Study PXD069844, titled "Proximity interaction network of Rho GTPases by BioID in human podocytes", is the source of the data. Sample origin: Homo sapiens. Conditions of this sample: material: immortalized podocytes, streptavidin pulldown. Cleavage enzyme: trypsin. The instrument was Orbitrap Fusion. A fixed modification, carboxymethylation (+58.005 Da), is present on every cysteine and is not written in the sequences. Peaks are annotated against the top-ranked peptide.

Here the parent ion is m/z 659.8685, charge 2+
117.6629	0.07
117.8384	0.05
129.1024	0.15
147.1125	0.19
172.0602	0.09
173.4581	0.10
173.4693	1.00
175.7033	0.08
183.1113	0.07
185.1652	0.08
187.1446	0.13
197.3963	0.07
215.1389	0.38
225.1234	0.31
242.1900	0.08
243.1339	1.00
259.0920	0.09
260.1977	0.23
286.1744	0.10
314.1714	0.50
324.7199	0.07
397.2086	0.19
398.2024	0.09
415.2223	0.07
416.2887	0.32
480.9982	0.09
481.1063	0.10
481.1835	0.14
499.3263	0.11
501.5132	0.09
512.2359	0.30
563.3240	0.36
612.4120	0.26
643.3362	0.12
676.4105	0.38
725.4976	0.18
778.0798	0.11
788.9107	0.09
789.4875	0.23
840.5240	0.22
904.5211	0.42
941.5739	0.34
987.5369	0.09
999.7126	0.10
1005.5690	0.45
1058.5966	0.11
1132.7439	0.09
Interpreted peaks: b2 at 243.1339, b3 at 314.1714, y9 at 1005.5690, y8 at 904.5211, y6 at 676.4105, a2 at 215.1389, y5 at 563.3240, y9-CH4SO at 941.5739, y4 at 416.2887, b2-H2O at 225.1234, b5-H2O at 512.2359, y6-CH4SO at 612.4120, y2 at 260.1977, y7 at 789.4875, y8-CH4SO at 840.5240, b4-H2O at 397.2086, y1 at 147.1125, y7-CH4SO at 725.4976, y1-H2O at 129.1024, b6 at 643.3362, y5-CH4SO at 499.3263, y10-H2O at 1058.5966, a3 at 286.1744, b4 at 415.2223
Candidates, best first:
* [Formyl]-TLATDILM[Oxidation]GVLK (prob. 0.90)
PTMs: formylation on the N-terminus and oxidation on M8
Molecular formula: C58H103N13O19S
Calculated mass: 1317.7214 Da
Mass error: +0.8 ppm
Cleavages seen: 9 of 11
Source protein: ATP-dependent RNA helicase DHX15 (DHX15, O43143)
Residues: 266-277
Taxon: Homo sapiens
Residues whose order the peaks leave open: T1-L2, G9-V10